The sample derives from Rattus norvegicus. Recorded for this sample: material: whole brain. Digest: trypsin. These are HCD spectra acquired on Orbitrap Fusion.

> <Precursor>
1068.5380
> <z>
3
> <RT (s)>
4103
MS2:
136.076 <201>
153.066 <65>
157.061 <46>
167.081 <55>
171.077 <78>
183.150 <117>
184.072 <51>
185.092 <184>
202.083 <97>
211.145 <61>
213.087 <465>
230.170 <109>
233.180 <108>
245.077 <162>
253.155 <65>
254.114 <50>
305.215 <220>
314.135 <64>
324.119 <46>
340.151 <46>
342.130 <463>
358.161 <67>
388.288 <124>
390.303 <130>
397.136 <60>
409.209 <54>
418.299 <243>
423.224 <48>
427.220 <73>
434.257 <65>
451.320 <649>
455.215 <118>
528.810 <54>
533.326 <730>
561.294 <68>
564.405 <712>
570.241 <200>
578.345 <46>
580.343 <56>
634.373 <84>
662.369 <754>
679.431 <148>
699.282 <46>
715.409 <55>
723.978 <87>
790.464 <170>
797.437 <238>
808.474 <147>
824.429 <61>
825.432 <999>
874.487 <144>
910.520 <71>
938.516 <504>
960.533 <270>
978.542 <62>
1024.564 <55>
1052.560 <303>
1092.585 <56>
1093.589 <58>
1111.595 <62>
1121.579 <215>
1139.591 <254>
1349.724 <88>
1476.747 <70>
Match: [+304.2071]-LDEYLNSPLPDEIDENSM[+15.9949]EDIK[+304.2071]
Probability correct: 99%
Modified residues: a TMTpro tag on the N-terminus, oxidation on M18 and a TMTpro tag on K22 | Chemical formula: C126[13C]14H221N27[15N]4O51S | Precursor error: +6.2 ppm | Share of listed intensity explained: 83% | Bonds covered: 12 of 21 | Observed mass: 3202.592 Da
Assignments:
* 451.320 = y1 +K[+304.2071]
* 564.405 = y2 +I
* 679.431 = y3 +D
* 808.474 = y4 +E
* 418.299 = b1 +[+304.2071]-L
* 533.326 = b2 +D
* 662.369 = b3 +E
* 825.432 = b4 +Y
* 938.516 = b5 +L
* 1052.560 = b6 +N
* 1139.591 = b7 +S
* 1349.724 = b9 +PL
* 790.464 = y4-H2O
* 978.542 = y6-CH4SO
* 1092.585 = y7-CH4SO
* 1121.579 = b7-H2O
* 390.303 = a1
* 634.373 = a3
* 797.437 = a4
* 910.520 = a5
* 1024.564 = a6
* 1111.595 = a7
* 167.081 = internal SP-H2O
* 183.150 = internal PL-CO
* 184.072 = internal NS-H2O
* 185.092 = internal SP
* 202.083 = internal NS
* 211.145 = internal PL
* 213.087 = internal PD
* 245.077 = internal DE
* 324.119 = internal PDE-H2O
* 340.151 = internal DEI-H2O
* 342.130 = internal PDE
* 358.161 = internal DEI
* 423.224 = internal PLPD
* 455.215 = internal LPDE
* 570.241 = internal PDEID
* 699.282 = internal PDEIDE
* 136.076 = imm Y
* 305.215 = cleaved tag
* 1093.589 = y7-CH4SO isotope